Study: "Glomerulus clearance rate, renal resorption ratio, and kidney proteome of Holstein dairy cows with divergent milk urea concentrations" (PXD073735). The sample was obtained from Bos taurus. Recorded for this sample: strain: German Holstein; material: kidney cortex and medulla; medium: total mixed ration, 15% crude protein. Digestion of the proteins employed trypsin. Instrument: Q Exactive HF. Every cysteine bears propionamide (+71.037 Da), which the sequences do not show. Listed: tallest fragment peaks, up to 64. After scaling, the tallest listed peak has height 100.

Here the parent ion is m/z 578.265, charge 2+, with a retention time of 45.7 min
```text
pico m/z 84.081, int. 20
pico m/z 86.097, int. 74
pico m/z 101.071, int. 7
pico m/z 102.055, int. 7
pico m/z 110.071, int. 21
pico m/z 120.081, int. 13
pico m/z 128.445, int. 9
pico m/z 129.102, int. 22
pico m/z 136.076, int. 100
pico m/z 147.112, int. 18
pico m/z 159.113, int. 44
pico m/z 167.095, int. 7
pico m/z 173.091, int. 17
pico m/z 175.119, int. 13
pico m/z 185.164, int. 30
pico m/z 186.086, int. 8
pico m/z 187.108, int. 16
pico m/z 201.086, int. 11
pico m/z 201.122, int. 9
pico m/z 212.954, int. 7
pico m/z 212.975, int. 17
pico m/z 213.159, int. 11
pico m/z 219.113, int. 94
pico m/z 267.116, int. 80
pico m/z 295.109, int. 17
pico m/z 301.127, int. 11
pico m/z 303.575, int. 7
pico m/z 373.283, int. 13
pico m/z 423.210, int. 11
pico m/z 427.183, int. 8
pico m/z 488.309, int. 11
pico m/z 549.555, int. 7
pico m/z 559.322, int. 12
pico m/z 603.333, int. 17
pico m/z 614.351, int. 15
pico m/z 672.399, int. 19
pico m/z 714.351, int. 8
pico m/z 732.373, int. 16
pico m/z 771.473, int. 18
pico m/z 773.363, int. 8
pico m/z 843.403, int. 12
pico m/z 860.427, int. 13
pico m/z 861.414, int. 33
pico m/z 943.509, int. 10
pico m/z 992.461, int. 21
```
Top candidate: YMEEN(+0.98)DLLK 0.99
Chemical formula: C50H78N10O19S
Share of listed intensity explained: 49%
Protein's organism: Bos taurus
Precursor neutral mass: 1154.515 Da
Identified fragments: 136.076 [immonium Y] | 267.116 [a2] | 86.097 [immonium L/I] | 861.414 [y7] | 129.102 [y1-H2O] | 992.461 [y8] | 84.081 [immonium K-NH3] | 147.112 [y1] | 295.109 [b2] | 603.333 [y5] | 732.373 [y6] | 373.283 [y3] | 843.403 [y7-H2O] | 488.309 [y4] | 102.055 [immonium E]